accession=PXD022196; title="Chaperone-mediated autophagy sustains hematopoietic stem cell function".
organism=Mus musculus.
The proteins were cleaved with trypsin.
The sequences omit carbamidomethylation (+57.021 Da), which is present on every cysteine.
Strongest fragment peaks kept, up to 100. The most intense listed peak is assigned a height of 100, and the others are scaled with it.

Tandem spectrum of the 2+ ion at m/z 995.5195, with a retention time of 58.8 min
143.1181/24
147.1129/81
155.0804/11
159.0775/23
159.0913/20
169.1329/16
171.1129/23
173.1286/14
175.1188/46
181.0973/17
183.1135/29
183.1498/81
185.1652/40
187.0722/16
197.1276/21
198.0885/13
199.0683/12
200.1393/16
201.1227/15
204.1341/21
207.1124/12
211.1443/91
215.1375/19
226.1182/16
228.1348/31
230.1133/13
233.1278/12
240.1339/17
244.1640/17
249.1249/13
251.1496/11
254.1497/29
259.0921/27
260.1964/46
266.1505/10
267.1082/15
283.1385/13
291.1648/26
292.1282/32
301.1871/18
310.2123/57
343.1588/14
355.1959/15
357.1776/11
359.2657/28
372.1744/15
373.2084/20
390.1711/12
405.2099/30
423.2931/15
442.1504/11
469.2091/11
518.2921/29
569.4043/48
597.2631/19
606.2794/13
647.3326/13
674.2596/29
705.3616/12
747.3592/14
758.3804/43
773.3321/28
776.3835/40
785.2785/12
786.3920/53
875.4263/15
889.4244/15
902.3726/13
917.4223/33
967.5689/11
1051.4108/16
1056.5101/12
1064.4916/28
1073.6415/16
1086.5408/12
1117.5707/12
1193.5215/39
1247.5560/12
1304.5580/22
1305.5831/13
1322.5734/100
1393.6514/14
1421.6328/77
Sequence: ASITFEHMFEEVPIVIK, 0.99
Modifications: none
Precursor mass error: -1.9 ppm
Intensity explained: 40%
Backbone bonds with an ion: 11 of 16
Protein: Eukaryotic translation initiation factor 3 subunit H (Eif3h, Q91WK2)
Stretches of unproven order: A1-S2, I3-T4, F5-H7, P13-I14
Peak identities:
ion	m/z
y1	147.1129
b2	159.0775
a3	244.1640
b3-H2O	254.1497
y2	260.1964
internal VPI	310.2123
b4-H2O	355.1959
y3	359.2657
b4	373.2084
y5	569.4043
b10(2+)	597.2631
a7	758.3804
b7	786.3920
a8	889.4244
b8	917.4223
b9	1064.4916
y9	1073.6415
b10	1193.5215
b11-H2O	1304.5580
b11	1322.5734
a12	1393.6514
b12	1421.6328